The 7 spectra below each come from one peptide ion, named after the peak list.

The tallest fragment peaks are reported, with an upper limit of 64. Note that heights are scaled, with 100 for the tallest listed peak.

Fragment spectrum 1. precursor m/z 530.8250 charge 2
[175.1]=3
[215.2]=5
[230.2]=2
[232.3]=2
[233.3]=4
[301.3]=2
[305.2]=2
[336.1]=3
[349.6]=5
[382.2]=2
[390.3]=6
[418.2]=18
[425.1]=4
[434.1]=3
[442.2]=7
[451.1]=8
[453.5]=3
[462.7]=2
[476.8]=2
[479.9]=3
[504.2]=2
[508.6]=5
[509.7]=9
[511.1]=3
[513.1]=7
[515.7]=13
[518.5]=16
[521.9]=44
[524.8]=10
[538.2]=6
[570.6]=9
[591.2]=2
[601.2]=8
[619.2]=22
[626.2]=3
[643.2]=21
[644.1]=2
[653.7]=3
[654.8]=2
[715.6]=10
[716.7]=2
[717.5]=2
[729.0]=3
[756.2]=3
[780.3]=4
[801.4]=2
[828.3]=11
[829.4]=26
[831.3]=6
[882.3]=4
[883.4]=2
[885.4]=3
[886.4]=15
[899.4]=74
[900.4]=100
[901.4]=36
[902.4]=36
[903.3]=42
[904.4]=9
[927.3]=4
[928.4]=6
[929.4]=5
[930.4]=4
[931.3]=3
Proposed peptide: [TMTpro]-LNSPIGR [good, 90%]
Calculated monoisotopic mass: 1059.6361 Da | Mass error: -0.6 ppm | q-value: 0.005 | Source protein: DNA-directed RNA polymerase II subunit RPB2 (Polr2b, Q8CFI7)
Explained peaks:
[175.1]=3 "y1"
[215.2]=5 "?"
[230.2]=2 "?"
[232.3]=2 "?"
[233.3]=4 "?"
[301.3]=2 "?"
[305.2]=2 "?"
[336.1]=3 "?"
[349.6]=5 "?"
[382.2]=2 "?"
[390.3]=6 "a1"
[418.2]=18 "b1"
[425.1]=4 "y4-NH3"
[434.1]=3 "?"
[442.2]=7 "y4"
[451.1]=8 "?"
[453.5]=3 "?"
[462.7]=2 "?"
[476.8]=2 "?"
[479.9]=3 "?"
[504.2]=2 "a2"
[508.6]=5 "?"
[509.7]=9 "?"
[511.1]=3 "y5-H2O"
[513.1]=7 "?"
[515.7]=13 "?"
[518.5]=16 "?"
[521.9]=44 "precursor-H2O^2"
[524.8]=10 "?"
[538.2]=6 "?"
[570.6]=9 "?"
[591.2]=2 "a3"
[601.2]=8 "b3-H2O"
[619.2]=22 "b3"
[626.2]=3 "y6-NH3"
[643.2]=21 "y6"
[644.1]=2 "y6 M+1"
[653.7]=3 "?"
[654.8]=2 "?"
[715.6]=10 "?"
[716.7]=2 "?"
[717.5]=2 "?"
[729.0]=3 "?"
[756.2]=3 "?"
[780.3]=4 "?"
[801.4]=2 "a5"
[828.3]=11 "?"
[829.4]=26 "b5"
[831.3]=6 "?"
[882.3]=4 "?"
[883.4]=2 "?"
[885.4]=3 "?"
[886.4]=15 "b6"
[899.4]=74 "?"
[900.4]=100 "?"
[901.4]=36 "?"
[902.4]=36 "?"
[903.3]=42 "?"
[904.4]=9 "?"
[927.3]=4 "?"
[928.4]=6 "?"
[929.4]=5 "?"
[930.4]=4 "?"
[931.3]=3 "?"

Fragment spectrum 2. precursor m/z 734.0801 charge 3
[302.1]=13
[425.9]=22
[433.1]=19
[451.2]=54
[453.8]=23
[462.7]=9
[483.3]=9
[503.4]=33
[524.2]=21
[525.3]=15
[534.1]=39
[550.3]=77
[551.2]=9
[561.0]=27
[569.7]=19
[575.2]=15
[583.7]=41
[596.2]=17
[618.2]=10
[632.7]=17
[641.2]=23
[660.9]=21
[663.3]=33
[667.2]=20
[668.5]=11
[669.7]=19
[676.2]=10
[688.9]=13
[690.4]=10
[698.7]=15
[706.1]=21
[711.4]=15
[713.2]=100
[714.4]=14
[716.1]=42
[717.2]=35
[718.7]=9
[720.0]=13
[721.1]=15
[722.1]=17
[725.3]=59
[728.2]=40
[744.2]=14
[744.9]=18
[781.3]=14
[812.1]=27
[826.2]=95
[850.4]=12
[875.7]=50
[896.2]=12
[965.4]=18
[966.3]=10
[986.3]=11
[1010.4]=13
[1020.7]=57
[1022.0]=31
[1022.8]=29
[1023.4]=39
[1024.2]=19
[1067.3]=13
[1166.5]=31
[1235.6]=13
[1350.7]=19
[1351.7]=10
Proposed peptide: [TMTpro]-ENGAFTVLVDHYVK[TMTpro] [firm, 99%]
Calculated monoisotopic mass: 2199.2185 Da | Mass error: -0.0 ppm | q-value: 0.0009 | Source protein: Isoleucine--tRNA ligase, cytoplasmic (Iars1, Q8BU30)
Explained peaks:
[302.1]=13 "?"
[425.9]=22 "y4^2"
[433.1]=19 "?"
[451.2]=54 "y1"
[453.8]=23 "?"
[462.7]=9 "?"
[483.3]=9 "y5^2"
[503.4]=33 "b7-H2O^2"
[524.2]=21 "?"
[525.3]=15 "?"
[534.1]=39 "?"
[550.3]=77 "y2"
[551.2]=9 "y2 M+1"
[561.0]=27 "?"
[569.7]=19 "?"
[575.2]=15 "?"
[583.7]=41 "?"
[596.2]=17 "?"
[618.2]=10 "b9^2"
[632.7]=17 "?"
[641.2]=23 "?"
[660.9]=21 "?"
[663.3]=33 "?"
[667.2]=20 "?"
[668.5]=11 "?"
[669.7]=19 "?"
[676.2]=10 "b4"
[688.9]=13 "?"
[690.4]=10 "?"
[698.7]=15 "?"
[706.1]=21 "?"
[711.4]=15 "?"
[713.2]=100 "y3"
[714.4]=14 "?"
[716.1]=42 "?"
[717.2]=35 "?"
[718.7]=9 "?"
[720.0]=13 "?"
[721.1]=15 "?"
[722.1]=17 "?"
[725.3]=59 "?"
[728.2]=40 "precursor-H2O^3"
[744.2]=14 "?"
[744.9]=18 "b11^2"
[781.3]=14 "?"
[812.1]=27 "?"
[826.2]=95 "b12^2"
[850.4]=12 "y4"
[875.7]=50 "b13^2"
[896.2]=12 "?"
[965.4]=18 "y5"
[966.3]=10 "y5 M+1"
[986.3]=11 "?"
[1010.4]=13 "?"
[1020.7]=57 "?"
[1022.0]=31 "?"
[1022.8]=29 "?"
[1023.4]=39 "b7"
[1024.2]=19 "?"
[1067.3]=13 "?"
[1166.5]=31 "?"
[1235.6]=13 "b9"
[1350.7]=19 "b10"
[1351.7]=10 "b10 M+1"

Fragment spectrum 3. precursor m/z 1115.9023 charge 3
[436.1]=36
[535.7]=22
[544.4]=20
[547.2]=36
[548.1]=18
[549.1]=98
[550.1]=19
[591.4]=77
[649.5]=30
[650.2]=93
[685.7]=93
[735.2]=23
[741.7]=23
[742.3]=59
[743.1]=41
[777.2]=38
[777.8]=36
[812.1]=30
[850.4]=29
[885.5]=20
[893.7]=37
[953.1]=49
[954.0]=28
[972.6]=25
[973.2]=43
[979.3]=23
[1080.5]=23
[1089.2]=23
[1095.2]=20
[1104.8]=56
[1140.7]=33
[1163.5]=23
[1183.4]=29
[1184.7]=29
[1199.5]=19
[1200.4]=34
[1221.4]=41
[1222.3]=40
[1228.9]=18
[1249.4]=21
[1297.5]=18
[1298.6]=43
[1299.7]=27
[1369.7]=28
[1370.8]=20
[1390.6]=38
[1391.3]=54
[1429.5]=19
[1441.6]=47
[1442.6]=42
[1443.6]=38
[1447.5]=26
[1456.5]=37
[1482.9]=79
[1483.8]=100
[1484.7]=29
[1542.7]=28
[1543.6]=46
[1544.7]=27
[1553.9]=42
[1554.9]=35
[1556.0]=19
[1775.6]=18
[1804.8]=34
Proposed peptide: [TMTpro]-ELPAGINSIVAIASYTGYNQEDSVIM[Oxidation]NR [firm, 99%]
Calculated monoisotopic mass: 3344.6883 Da | Mass error: -1.0 ppm | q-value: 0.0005 | Source protein: DNA-directed RNA polymerase II subunit RPB2 (Polr2b, Q8CFI7)
Explained peaks:
[436.1]=36 "y3"
[535.7]=22 "?"
[544.4]=20 "?"
[547.2]=36 "b2"
[548.1]=18 "?"
[549.1]=98 "y4"
[550.1]=19 "y4 M+1"
[591.4]=77 "?"
[649.5]=30 "?"
[650.2]=93 "?"
[685.7]=93 "?"
[735.2]=23 "y6"
[741.7]=23 "?"
[742.3]=59 "?"
[743.1]=41 "?"
[777.2]=38 "?"
[777.8]=36 "?"
[812.1]=30 "b14-H2O^2"
[850.4]=29 "y7"
[885.5]=20 "b6"
[893.7]=37 "?"
[953.1]=49 "b16^2"
[954.0]=28 "?"
[972.6]=25 "b17-H2O^2"
[973.2]=43 "?"
[979.3]=23 "y8"
[1080.5]=23 "?"
[1089.2]=23 "?"
[1095.2]=20 "?"
[1104.8]=56 "?"
[1140.7]=33 "?"
[1163.5]=23 "?"
[1183.4]=29 "?"
[1184.7]=29 "?"
[1199.5]=19 "b9"
[1200.4]=34 "?"
[1221.4]=41 "y10"
[1222.3]=40 "?"
[1228.9]=18 "?"
[1249.4]=21 "?"
[1297.5]=18 "?"
[1298.6]=43 "b10"
[1299.7]=27 "b10 M+1"
[1369.7]=28 "b11"
[1370.8]=20 "b11 M+1"
[1390.6]=38 "?"
[1391.3]=54 "?"
[1429.5]=19 "?"
[1441.6]=47 "y12"
[1442.6]=42 "y12 M+1"
[1443.6]=38 "?"
[1447.5]=26 "?"
[1456.5]=37 "y27^2"
[1482.9]=79 "b12"
[1483.8]=100 "?"
[1484.7]=29 "?"
[1542.7]=28 "y13"
[1543.6]=46 "?"
[1544.7]=27 "?"
[1553.9]=42 "b13"
[1554.9]=35 "b13 M+1"
[1556.0]=19 "?"
[1775.6]=18 "y15-NH3"
[1804.8]=34 "?"

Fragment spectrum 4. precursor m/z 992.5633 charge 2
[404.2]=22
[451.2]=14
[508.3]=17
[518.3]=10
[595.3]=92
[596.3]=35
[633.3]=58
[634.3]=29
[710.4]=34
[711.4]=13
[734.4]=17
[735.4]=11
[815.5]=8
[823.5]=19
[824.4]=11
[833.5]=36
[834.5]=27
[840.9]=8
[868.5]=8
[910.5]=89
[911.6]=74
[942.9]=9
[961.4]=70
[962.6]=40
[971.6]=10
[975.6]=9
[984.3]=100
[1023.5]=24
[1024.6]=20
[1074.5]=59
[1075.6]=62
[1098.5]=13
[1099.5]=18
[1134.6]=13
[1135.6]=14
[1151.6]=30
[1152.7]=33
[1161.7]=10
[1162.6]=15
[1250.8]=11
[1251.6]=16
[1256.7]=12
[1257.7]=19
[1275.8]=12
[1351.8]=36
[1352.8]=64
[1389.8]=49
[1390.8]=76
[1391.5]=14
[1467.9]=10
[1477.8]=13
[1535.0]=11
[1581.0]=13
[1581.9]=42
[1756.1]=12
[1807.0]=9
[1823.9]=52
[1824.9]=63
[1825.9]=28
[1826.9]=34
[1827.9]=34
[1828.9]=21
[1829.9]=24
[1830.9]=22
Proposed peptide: [TMTpro]-VNDTVQISLDSGK[TMTpro] [firm, 99%]
Calculated monoisotopic mass: 1983.1134 Da | Mass error: -0.7 ppm | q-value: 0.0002 | Source protein: 40S ribosomal protein S4 (Rps4l, Q3V1Z5)
Explained peaks:
[404.2]=22 "b1"
[451.2]=14 "y1"
[508.3]=17 "y2"
[518.3]=10 "b2"
[595.3]=92 "y3"
[596.3]=35 "y3 M+1"
[633.3]=58 "b3"
[634.3]=29 "b3 M+1"
[710.4]=34 "y4"
[711.4]=13 "y4 M+1"
[734.4]=17 "b4"
[735.4]=11 "b4 M+1"
[815.5]=8 "b5-H2O"
[823.5]=19 "y5"
[824.4]=11 "y5 M+1"
[833.5]=36 "b5"
[834.5]=27 "?"
[840.9]=8 "?"
[868.5]=8 "?"
[910.5]=89 "y6"
[911.6]=74 "?"
[942.9]=9 "?"
[961.4]=70 "b6"
[962.6]=40 "?"
[971.6]=10 "?"
[975.6]=9 "?"
[984.3]=100 "?"
[1023.5]=24 "y7"
[1024.6]=20 "y7 M+1"
[1074.5]=59 "b7"
[1075.6]=62 "?"
[1098.5]=13 "?"
[1099.5]=18 "?"
[1134.6]=13 "y8-NH3"
[1135.6]=14 "?"
[1151.6]=30 "y8"
[1152.7]=33 "?"
[1161.7]=10 "b8"
[1162.6]=15 "?"
[1250.8]=11 "y9"
[1251.6]=16 "?"
[1256.7]=12 "b9-H2O"
[1257.7]=19 "b9-NH3"
[1275.8]=12 "?"
[1351.8]=36 "y10"
[1352.8]=64 "?"
[1389.8]=49 "b10"
[1390.8]=76 "?"
[1391.5]=14 "?"
[1467.9]=10 "?"
[1477.8]=13 "?"
[1535.0]=11 "?"
[1581.0]=13 "y12"
[1581.9]=42 "?"
[1756.1]=12 "?"
[1807.0]=9 "?"
[1823.9]=52 "?"
[1824.9]=63 "?"
[1825.9]=28 "?"
[1826.9]=34 "?"
[1827.9]=34 "?"
[1828.9]=21 "?"
[1829.9]=24 "?"
[1830.9]=22 "?"

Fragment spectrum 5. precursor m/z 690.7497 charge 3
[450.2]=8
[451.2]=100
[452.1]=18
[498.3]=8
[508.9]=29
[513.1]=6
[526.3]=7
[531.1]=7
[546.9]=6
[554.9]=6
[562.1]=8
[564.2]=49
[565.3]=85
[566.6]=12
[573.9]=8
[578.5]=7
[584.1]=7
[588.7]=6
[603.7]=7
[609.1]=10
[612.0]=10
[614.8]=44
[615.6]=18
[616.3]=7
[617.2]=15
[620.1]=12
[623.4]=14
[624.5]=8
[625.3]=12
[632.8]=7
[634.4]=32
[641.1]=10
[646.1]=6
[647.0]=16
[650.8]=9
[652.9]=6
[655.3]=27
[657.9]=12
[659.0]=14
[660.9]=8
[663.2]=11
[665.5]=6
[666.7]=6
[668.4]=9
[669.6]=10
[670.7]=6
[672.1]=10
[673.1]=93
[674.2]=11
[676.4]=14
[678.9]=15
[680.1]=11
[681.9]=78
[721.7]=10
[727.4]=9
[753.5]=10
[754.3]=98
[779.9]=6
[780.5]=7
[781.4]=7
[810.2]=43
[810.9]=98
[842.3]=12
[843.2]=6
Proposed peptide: [TMTpro]-EDLQILIVDYLK[TMTpro] [firm, 99%]
Calculated monoisotopic mass: 2069.2269 Da | Mass error: +0.2 ppm | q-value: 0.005 | Source protein: Midasin (Mdn1, A2ANY6)
Explained peaks:
[450.2]=8 "?"
[451.2]=100 "y1"
[452.1]=18 "y1 M+1"
[498.3]=8 "?"
[508.9]=29 "b6^2"
[513.1]=6 "?"
[526.3]=7 "?"
[531.1]=7 "b2-H2O"
[546.9]=6 "?"
[554.9]=6 "?"
[562.1]=8 "?"
[564.2]=49 "y2"
[565.3]=85 "b7^2"
[566.6]=12 "?"
[573.9]=8 "?"
[578.5]=7 "?"
[584.1]=7 "?"
[588.7]=6 "?"
[603.7]=7 "?"
[609.1]=10 "?"
[612.0]=10 "?"
[614.8]=44 "b8^2"
[615.6]=18 "?"
[616.3]=7 "?"
[617.2]=15 "?"
[620.1]=12 "?"
[623.4]=14 "?"
[624.5]=8 "?"
[625.3]=12 "?"
[632.8]=7 "?"
[634.4]=32 "a3"
[641.1]=10 "y8^2"
[646.1]=6 "?"
[647.0]=16 "?"
[650.8]=9 "?"
[652.9]=6 "?"
[655.3]=27 "?"
[657.9]=12 "?"
[659.0]=14 "?"
[660.9]=8 "?"
[663.2]=11 "?"
[665.5]=6 "?"
[666.7]=6 "?"
[668.4]=9 "?"
[669.6]=10 "?"
[670.7]=6 "?"
[672.1]=10 "?"
[673.1]=93 "?"
[674.2]=11 "?"
[676.4]=14 "?"
[678.9]=15 "?"
[680.1]=11 "?"
[681.9]=78 "?"
[721.7]=10 "?"
[727.4]=9 "y3"
[753.5]=10 "?"
[754.3]=98 "b10^2"
[779.9]=6 "?"
[780.5]=7 "?"
[781.4]=7 "?"
[810.2]=43 "?"
[810.9]=98 "b11^2"
[842.3]=12 "y4"
[843.2]=6 "y4 M+1"

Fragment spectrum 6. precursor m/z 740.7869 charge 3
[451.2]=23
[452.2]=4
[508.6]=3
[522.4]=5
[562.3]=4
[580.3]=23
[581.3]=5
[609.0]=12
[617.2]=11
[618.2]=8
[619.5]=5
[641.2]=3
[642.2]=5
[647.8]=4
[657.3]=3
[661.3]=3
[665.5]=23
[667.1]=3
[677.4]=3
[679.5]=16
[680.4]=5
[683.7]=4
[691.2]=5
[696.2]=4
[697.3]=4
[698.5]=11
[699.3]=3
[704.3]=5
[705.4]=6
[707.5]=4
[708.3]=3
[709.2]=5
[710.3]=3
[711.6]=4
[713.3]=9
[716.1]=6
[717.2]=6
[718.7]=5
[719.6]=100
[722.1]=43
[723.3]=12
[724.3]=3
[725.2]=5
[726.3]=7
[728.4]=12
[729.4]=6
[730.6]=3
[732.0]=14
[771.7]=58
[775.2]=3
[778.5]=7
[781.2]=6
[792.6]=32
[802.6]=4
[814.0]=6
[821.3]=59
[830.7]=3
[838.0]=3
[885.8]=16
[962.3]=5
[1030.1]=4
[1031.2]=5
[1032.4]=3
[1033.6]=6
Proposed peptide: [TMTpro]-SILNANVAELLVVEK[TMTpro] [good, 90%]
Calculated monoisotopic mass: 2219.3386 Da | Mass error: +0.1 ppm | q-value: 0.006 | Source protein: Dimethyladenosine transferase 1, mitochondrial (Tfb1m, Q8JZM0)
Explained peaks:
[451.2]=23 "y1"
[452.2]=4 "y1 M+1"
[508.6]=3 "?"
[522.4]=5 "?"
[562.3]=4 "?"
[580.3]=23 "y2"
[581.3]=5 "y2 M+1"
[609.0]=12 "b9^2"
[617.2]=11 "?"
[618.2]=8 "?"
[619.5]=5 "?"
[641.2]=3 "?"
[642.2]=5 "?"
[647.8]=4 "?"
[657.3]=3 "?"
[661.3]=3 "?"
[665.5]=23 "b10^2"
[667.1]=3 "?"
[677.4]=3 "?"
[679.5]=16 "y3"
[680.4]=5 "y3 M+1"
[683.7]=4 "?"
[691.2]=5 "?"
[696.2]=4 "?"
[697.3]=4 "?"
[698.5]=11 "?"
[699.3]=3 "?"
[704.3]=5 "?"
[705.4]=6 "?"
[707.5]=4 "?"
[708.3]=3 "?"
[709.2]=5 "?"
[710.3]=3 "?"
[711.6]=4 "?"
[713.3]=9 "b11-H2O^2 or b11-NH3^2"
[716.1]=6 "?"
[717.2]=6 "?"
[718.7]=5 "?"
[719.6]=100 "?"
[722.1]=43 "b11^2"
[723.3]=12 "?"
[724.3]=3 "?"
[725.2]=5 "?"
[726.3]=7 "?"
[728.4]=12 "?"
[729.4]=6 "?"
[730.6]=3 "?"
[732.0]=14 "?"
[771.7]=58 "b12^2"
[775.2]=3 "?"
[778.5]=7 "y4"
[781.2]=6 "?"
[792.6]=32 "?"
[802.6]=4 "?"
[814.0]=6 "?"
[821.3]=59 "b13^2"
[830.7]=3 "?"
[838.0]=3 "?"
[885.8]=16 "b14^2"
[962.3]=5 "?"
[1030.1]=4 "?"
[1031.2]=5 "?"
[1032.4]=3 "?"
[1033.6]=6 "?"

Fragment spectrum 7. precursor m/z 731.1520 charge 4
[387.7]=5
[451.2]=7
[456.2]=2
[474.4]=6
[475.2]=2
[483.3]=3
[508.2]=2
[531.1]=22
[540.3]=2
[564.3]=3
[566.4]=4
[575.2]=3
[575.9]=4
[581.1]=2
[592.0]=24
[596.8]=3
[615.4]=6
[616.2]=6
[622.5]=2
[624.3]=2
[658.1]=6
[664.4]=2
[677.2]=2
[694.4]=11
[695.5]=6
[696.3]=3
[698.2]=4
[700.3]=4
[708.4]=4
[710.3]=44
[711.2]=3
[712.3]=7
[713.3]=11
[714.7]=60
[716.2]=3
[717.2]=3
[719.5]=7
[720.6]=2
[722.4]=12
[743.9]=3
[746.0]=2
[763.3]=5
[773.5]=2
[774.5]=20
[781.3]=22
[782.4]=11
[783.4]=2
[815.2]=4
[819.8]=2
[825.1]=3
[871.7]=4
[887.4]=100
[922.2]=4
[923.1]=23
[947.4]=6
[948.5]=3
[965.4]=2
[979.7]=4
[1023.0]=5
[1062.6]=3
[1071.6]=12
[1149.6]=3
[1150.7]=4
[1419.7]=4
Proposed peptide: [TMTpro]-EFLSPSLAPYSAIAHHALPTIPER [good, 90%]
Calculated monoisotopic mass: 2920.5772 Da | Mass error: +0.6 ppm | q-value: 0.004 | Source protein: Unconventional prefoldin RPB5 interactor (Uri1, Q3TLD5)
Explained peaks:
[387.7]=5 "?"
[451.2]=7 "?"
[456.2]=2 "?"
[474.4]=6 "?"
[475.2]=2 "?"
[483.3]=3 "?"
[508.2]=2 "?"
[531.1]=22 "?"
[540.3]=2 "?"
[564.3]=3 "?"
[566.4]=4 "?"
[575.2]=3 "?"
[575.9]=4 "?"
[581.1]=2 "?"
[592.0]=24 "y16^3"
[596.8]=3 "?"
[615.4]=6 "?"
[616.2]=6 "?"
[622.5]=2 "?"
[624.3]=2 "?"
[658.1]=6 "?"
[664.4]=2 "?"
[677.2]=2 "?"
[694.4]=11 "b3"
[695.5]=6 "b3 M+1"
[696.3]=3 "?"
[698.2]=4 "?"
[700.3]=4 "?"
[708.4]=4 "?"
[710.3]=44 "?"
[711.2]=3 "?"
[712.3]=7 "y6"
[713.3]=11 "y13^2"
[714.7]=60 "y20^3"
[716.2]=3 "?"
[717.2]=3 "?"
[719.5]=7 "?"
[720.6]=2 "?"
[722.4]=12 "?"
[743.9]=3 "?"
[746.0]=2 "?"
[763.3]=5 "?"
[773.5]=2 "?"
[774.5]=20 "?"
[781.3]=22 "b4"
[782.4]=11 "b4 M+1"
[783.4]=2 "?"
[815.2]=4 "?"
[819.8]=2 "?"
[825.1]=3 "?"
[871.7]=4 "?"
[887.4]=100 "y16^2"
[922.2]=4 "?"
[923.1]=23 "?"
[947.4]=6 "b6-H2O"
[948.5]=3 "b6-H2O M+1"
[965.4]=2 "b6"
[979.7]=4 "?"
[1023.0]=5 "?"
[1062.6]=3 "?"
[1071.6]=12 "?"
[1149.6]=3 "b8"
[1150.7]=4 "?"
[1419.7]=4 "?"

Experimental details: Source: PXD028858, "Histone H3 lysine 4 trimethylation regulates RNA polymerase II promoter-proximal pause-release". The biological material was derived from Mus musculus. Conditions of this sample: strain: E14 embryonic stem cells, DPY30-mAID; material: cells; extract: immunoprecipitate; mixed conditions: vehicle (DMSO) 0 h and auxin 8 h; anti-RNA polymerase II and IgG control pull-downs. The peptides result from digestion with trypsin. Fragmentation was carried out by CID, with Orbitrap Fusion Lumos as the instrument. Fragment masses are of low resolution, good to about 0.5 m/z.